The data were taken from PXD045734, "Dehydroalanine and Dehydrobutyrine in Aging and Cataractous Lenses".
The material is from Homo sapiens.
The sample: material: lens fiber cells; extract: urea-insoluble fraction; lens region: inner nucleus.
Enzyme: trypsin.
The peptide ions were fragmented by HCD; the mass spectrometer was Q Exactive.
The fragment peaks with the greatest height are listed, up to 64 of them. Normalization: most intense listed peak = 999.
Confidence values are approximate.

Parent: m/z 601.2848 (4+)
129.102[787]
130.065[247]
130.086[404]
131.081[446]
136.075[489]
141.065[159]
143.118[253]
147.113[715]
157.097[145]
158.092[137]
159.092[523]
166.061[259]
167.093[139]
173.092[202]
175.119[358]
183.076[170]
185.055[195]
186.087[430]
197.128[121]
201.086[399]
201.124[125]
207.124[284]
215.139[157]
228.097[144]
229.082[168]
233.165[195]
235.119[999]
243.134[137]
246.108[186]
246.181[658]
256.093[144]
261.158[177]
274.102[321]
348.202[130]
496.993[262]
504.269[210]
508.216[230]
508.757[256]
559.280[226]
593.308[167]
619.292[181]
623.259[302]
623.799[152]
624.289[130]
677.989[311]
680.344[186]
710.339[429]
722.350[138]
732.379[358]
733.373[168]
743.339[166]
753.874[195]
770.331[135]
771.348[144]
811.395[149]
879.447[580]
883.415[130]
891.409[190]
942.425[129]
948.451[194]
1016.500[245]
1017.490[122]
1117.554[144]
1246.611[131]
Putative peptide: (+57.02)-TDPHLC(+57.02)DFLETHFLDEEVK
Confidence: uncertain, 60%
Not ruled out: TD(+57.02)PHLC(+57.02)DFLETHFLDEEVK [outside chance, 10%]; anything else [outside chance, 30%]
The site of the modification is ambiguous.
Observed mass: 2401.110 Da
Interpreted peaks for the leading candidate:
mz,ion
129.102,y1-H2O+
130.086,y1-NH3+
131.081,a1+
147.113,y1+
207.124,internal PH-CO
215.139,internal LE-CO
233.165,internal FL-CO
235.119,internal PH
243.134,internal LE
246.108,a2+
246.181,y2+
256.093,b2-H2O+
261.158,internal FL
274.102,b2+
348.202,internal PHL
504.269,y4+
508.216,b4+
508.757,y8++
559.280,y9++
619.292,y5+
623.259,internal PHLC(+57.02)D
623.799,y10++
677.989,y16+++
680.344,y11++
710.339,y17+++
732.379,y6+
753.874,y12++
770.331,internal PHLC(+57.02)DF
811.395,y13++
879.447,y7+
883.415,b14-H2O++
891.409,y14++
1016.500,y8+
1117.554,y9+
1246.611,y10+